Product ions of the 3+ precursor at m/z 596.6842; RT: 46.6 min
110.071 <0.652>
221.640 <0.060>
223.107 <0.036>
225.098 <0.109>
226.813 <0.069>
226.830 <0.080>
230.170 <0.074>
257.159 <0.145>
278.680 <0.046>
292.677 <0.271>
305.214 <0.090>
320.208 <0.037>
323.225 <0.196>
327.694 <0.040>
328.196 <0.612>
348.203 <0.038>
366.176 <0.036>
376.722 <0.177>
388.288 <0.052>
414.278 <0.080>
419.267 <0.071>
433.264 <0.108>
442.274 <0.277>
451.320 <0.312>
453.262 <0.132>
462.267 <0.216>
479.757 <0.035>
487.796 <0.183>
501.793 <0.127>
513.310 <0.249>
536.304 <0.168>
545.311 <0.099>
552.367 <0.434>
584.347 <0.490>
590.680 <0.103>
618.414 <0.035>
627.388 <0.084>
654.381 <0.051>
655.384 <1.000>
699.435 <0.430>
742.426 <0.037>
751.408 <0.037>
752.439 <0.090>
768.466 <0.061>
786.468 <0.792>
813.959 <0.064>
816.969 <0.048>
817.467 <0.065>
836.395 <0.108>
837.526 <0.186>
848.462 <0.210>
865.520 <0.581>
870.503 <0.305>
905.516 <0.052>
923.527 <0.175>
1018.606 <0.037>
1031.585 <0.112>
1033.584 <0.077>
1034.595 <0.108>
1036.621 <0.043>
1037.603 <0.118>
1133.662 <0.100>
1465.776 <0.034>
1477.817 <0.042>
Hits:
  (tmtpro)-HAAAPLHSFTK(tmtpro) (prob. 99%)
Mods: a TMTpro tag on the N-terminus and a TMTpro tag on K11
Molecular formula: C70[13C]14H132N18[15N]4O20
Calculated monoisotopic mass: 1787.0339 Da
Mass error: -1.8 ppm
Matched intensity: 77%
Bond coverage: 10 of 10
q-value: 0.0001
Organism: Bdellovibrio bacteriovorus
Precursor neutral mass: 1787.031 Da
Assigned peaks:
110.071	imm H
221.640	b1^2
225.098	int. HS
257.159	b2^2
292.677	b3^2
305.214	cleaved tag
328.196	b4^2
348.203	int. PLH
376.722	b5^2
414.278	a1
433.264	b6^2
442.274	b1
451.320	y1
453.262	y5-18^2
462.267	y5^2
501.793	b7^2
513.310	b2
536.304	b8-18^2
545.311	b8^2
552.367	y2
584.347	b3
590.680	parent-18^3
627.388	a4
655.384	b4
699.435	y3
752.439	b5
786.468	y4
837.526	a6
865.520	b6
905.516	y5-18
923.527	y5
1018.606	y6-18
1133.662	y7

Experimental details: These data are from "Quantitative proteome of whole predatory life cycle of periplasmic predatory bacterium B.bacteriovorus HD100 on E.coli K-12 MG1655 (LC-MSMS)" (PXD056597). Sample: Bdellovibrio bacteriovorus HD100. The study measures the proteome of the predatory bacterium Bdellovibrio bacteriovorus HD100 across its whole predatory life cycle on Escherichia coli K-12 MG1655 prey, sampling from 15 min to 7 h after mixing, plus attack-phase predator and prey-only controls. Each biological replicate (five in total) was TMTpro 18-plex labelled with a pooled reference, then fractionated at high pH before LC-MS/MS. Recorded for this sample: strain: HD100 and K-12 MG1655; material: cell pellet; genotype: wild type; medium: Ca/HEPES buffer. Proteolysis: trypsin. MS used: Orbitrap Fusion Lumos.